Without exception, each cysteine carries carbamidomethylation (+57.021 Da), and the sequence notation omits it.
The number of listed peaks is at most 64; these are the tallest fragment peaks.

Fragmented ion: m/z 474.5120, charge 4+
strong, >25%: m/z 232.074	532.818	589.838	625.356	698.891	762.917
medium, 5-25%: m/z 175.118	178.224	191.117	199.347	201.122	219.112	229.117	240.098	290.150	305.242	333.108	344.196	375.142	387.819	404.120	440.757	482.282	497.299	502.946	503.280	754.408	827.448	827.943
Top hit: AAVEQFANALRLEVAHR
Confidence: very strong, 99%
Theoretical neutral mass: 1894.0173 Da
Precursor error: +0.8 ppm
Explained intensity: 73%
Bonds covered: 10 of 16
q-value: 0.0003
From protein: Short-chain dehydrogenase/reductase SDR (MSMEI_4090, I7FPA9)
Residues: 160-176
Residues whose order the peaks leave open: A1-V3, R11-E13, V14-H16
Explained peaks: 175.118 = y1+, 191.117 = internal FA-CO, 201.122 = internal VE-CO, 219.112 = internal FA, 229.117 = internal VE, 440.757 = y7++, 482.282 = y4+, 497.299 = y8++, 532.818 = y9++, 589.838 = y10++, 625.356 = y11++, 698.891 = y12++, 754.408 = y13-NH3++, 762.917 = y13++, 827.448 = y14++, 827.943 = y14++ iso1

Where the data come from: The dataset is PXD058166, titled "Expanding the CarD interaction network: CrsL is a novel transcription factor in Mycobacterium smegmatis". Sample: Mycolicibacterium smegmatis. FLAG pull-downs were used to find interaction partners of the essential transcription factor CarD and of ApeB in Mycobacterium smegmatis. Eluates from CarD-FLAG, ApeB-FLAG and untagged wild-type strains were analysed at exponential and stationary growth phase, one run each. Anti-FLAG M2 resin immunoprecipitation from lysates, elution with 3x FLAG peptide, tryptic digestion; nanoLC on Acclaim PepMap100 50 cm column coupled to Orbitrap Fusion Lumos, label-free. The proteins had been digested by trypsin. Instrument: Orbitrap Fusion Lumos; fragmentation: HCD.